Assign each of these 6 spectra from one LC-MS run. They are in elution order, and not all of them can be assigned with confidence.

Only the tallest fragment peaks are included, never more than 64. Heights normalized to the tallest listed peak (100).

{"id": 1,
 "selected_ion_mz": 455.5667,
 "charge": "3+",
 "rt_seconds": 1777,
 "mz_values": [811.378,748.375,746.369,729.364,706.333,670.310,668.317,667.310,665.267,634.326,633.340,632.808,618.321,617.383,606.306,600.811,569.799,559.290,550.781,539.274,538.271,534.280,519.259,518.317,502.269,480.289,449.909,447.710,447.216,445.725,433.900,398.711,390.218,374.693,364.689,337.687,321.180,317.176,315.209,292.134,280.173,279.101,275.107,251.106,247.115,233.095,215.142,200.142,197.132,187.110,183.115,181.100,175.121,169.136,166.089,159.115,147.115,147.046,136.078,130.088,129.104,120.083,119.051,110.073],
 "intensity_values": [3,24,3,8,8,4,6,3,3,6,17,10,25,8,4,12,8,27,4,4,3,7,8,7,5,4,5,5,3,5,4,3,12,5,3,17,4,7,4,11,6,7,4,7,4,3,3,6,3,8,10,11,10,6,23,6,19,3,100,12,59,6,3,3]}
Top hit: VM[+15.9949]NLTDDRVER with an M+1 precursor
Probability correct: 0.90
Monoisotopic mass: 1362.6562 Da
Taxon: Carnobacterium maltaromaticum
Order taken from the database: T5-D6, R8-E10
Assignments:
175.12 → y1+
183.12 → b2-CH4SO+
247.12 → b2+
280.17 → y4++
337.69 → y5++
433.90 → precursor-CH4SO+++
445.73 → y7++
502.27 → y8++
550.78 → y9-NH3++
559.29 → y9++
600.81 → y10-CH4SO++
632.81 → y10++

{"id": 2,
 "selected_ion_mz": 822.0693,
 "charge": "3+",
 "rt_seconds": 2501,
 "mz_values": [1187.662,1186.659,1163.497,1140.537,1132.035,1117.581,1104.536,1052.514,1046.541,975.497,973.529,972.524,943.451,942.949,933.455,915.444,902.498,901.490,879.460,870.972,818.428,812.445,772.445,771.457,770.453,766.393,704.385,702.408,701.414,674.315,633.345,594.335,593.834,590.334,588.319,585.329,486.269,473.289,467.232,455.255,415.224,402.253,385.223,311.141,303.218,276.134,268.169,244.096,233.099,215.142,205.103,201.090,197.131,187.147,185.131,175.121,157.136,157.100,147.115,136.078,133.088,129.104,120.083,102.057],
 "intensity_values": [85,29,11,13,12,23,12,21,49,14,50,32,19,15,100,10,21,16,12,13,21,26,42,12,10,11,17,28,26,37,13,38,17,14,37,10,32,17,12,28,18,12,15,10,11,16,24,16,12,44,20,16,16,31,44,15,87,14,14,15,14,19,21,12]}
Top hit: AIEEKEFQENEALN[+0.9840]NAFTHTK
Probability correct: 0.95
Monoisotopic mass: 2463.1554 Da
Taxon: Carnobacterium maltaromaticum
Order taken from the database: A1-I2, E3-Q8, N10-E11, H19-T20
Assignments:
102.06 → imm E
120.08 → imm F
129.10 → y1-H2O+
147.12 → y1+
157.14 → a2+
185.13 → b2+
385.22 → y3+
467.23 → y8++
486.27 → y4+
633.35 → y5+
674.32 → b11++
704.39 → y6+
818.43 → y7+
915.44 → y8-H2O+
933.46 → y8+
975.50 → b8+
1046.54 → y9+
1104.54 → b9+
1117.58 → y10+
1132.04 → y19-NH3++
1140.54 → y19++

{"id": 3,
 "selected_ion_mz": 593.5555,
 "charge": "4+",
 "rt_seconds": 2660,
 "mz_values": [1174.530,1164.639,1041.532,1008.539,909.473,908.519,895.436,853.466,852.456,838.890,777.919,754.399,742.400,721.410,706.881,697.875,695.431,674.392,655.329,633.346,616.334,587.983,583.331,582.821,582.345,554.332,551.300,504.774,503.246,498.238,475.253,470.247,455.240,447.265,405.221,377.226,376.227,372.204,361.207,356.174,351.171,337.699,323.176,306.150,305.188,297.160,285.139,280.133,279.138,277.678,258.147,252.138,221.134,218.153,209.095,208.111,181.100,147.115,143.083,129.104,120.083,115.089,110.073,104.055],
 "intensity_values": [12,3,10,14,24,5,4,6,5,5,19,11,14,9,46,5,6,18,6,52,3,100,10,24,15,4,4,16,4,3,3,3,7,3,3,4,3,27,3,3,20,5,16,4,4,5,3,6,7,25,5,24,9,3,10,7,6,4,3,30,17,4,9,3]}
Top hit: TRNPIIFAFHPSAQN[-17.0265]C[+57.0215]SAASAK
Probability correct: 0.25
Other contenders: TRNPIIFAFHPSAQ[-17.0265]NC[+57.0215]SAASAK, probability 0.10
Localization is not certain.
Assignments (first sequence):
110.07 → imm H
120.08 → imm F
129.10 → y1-H2O+
147.12 → y1+
218.15 → y2+
305.19 → y3+
372.20 → b3+
376.23 → y4+
447.27 → y5+
582.35 → b5+
695.43 → b6+
838.89 → y16++
895.44 → y17++
1174.53 → y12+

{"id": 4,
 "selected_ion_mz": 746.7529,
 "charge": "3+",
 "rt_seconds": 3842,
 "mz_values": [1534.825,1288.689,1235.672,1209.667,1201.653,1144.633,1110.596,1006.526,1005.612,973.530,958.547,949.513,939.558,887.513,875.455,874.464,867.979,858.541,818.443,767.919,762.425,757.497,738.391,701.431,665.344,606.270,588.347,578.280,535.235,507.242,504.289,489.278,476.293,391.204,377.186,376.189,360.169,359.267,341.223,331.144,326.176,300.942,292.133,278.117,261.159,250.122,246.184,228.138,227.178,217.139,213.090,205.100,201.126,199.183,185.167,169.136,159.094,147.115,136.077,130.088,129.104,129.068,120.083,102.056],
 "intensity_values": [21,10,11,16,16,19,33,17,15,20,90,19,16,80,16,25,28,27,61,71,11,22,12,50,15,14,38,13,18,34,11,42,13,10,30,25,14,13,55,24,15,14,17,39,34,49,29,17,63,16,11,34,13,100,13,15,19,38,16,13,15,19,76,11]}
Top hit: LLNYVTPDIVHVMMN[-17.0265]GVIVK
Probability correct: 0.65
Assignments:
129.10 → y1-H2O+
130.09 → y1-NH3+
136.08 → imm Y
147.12 → y1+
199.18 → a2+
227.18 → b2+
246.18 → y2+
326.18 → PDI internal
341.22 → b3+
359.27 → y3+
377.19 → NYV internal
391.20 → LNY internal
476.29 → a4+
504.29 → b4+
767.92 → y14++
818.44 → y15++
867.98 → y16++
874.46 → y8+
949.51 → y17++
973.53 → y9+
1006.53 → y18++
1110.60 → y10+
1209.67 → y11+
1534.83 → y14+

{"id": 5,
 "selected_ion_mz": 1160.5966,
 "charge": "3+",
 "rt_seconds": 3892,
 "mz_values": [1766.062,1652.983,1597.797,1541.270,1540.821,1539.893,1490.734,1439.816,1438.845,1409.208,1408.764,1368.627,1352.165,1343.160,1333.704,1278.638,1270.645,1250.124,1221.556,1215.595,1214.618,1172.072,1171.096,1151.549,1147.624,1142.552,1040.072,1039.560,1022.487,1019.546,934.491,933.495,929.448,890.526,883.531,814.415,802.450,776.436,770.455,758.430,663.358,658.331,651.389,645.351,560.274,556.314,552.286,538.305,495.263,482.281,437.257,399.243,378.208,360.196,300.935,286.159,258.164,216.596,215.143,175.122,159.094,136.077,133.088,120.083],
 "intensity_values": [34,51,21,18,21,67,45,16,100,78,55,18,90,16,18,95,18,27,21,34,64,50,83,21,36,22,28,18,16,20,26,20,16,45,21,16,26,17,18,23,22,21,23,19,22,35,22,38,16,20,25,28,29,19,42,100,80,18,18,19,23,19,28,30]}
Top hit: WVLTYLFGASPTVASNFYQADQEPLKDYVR with an M+1 precursor
Probability correct: 0.90
Monoisotopic mass: 3477.7245 Da
Taxon: Carnobacterium maltaromaticum
Order taken from the database: W1-V2, T4-Y5, P11-V13, A14-Q19, A20-D21, P24-K26, Y28-V29
Assignments:
120.08 → imm F
136.08 → imm Y
159.09 → imm W
175.12 → y1+
215.14 → LT internal
258.16 → a2+
286.16 → b2+
360.20 → LTY-H2O internal
378.21 → LTY internal
399.24 → b3+
437.26 → y3+
482.28 → b4-H2O+
552.29 → y4+
645.35 → b5-H2O+
658.33 → y11-H2O++
663.36 → b5+
758.43 → b6-H2O+
776.44 → b6+
890.53 → y7+
1019.55 → y8+
1022.49 → y17++
1147.62 → y9+
1171.10 → y20++
1214.62 → y21++
1250.12 → y22++
1278.64 → y23++
1333.70 → y11+
1343.16 → y24-H2O++
1352.17 → y24++

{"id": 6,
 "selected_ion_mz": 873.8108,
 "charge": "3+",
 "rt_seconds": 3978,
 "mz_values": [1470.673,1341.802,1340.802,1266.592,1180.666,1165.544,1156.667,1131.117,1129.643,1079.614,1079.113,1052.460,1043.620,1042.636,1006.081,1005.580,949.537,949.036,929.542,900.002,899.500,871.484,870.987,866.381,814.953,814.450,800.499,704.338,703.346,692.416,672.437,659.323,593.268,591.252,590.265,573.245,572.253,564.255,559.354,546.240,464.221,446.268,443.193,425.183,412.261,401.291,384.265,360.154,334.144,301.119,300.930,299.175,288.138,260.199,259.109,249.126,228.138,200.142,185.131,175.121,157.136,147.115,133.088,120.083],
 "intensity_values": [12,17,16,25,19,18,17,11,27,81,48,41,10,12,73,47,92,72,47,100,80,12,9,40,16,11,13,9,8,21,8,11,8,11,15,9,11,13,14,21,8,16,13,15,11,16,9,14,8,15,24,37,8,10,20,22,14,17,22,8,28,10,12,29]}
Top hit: SGNTTFIVGIEDERIQEVLDIIR with an M+2 precursor
Probability correct: 0.90
Monoisotopic mass: 2616.3759 Da
Taxon: Carnobacterium maltaromaticum
Order taken from the database: S1-N3, E11-D12, E13-D20
Assignments:
120.08 → imm F
175.12 → y1+
259.11 → b3+
360.15 → b4+
384.27 → y3-NH3+
401.29 → y3+
443.19 → b5-H2O+
464.22 → NTTF internal
590.27 → b6-H2O+
591.25 → b6-NH3+
692.42 → y11++
703.35 → b7-H2O+
704.34 → b7-NH3+
814.45 → y13++
814.95 → y13++ isotope
870.99 → y14++
871.48 → y14++ isotope
899.50 → y15++
900.00 → y15++ isotope
949.04 → y16++
949.54 → y16++ isotope
1005.58 → y17++
1006.08 → y17++ isotope
1079.11 → y18++
1079.61 → y18++ isotope
1129.64 → y19++

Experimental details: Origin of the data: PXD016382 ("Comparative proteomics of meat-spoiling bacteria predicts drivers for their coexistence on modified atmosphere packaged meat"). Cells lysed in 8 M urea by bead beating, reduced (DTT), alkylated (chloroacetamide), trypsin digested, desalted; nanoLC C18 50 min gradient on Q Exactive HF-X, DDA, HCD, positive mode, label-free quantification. Sample conditions: material: bacterial cells; medium: meat simulation medium; time: exponential growth phase. The peptides come from proteins digested with trypsin. The instrument was Q Exactive HF-X, and the fragmentation method was HCD.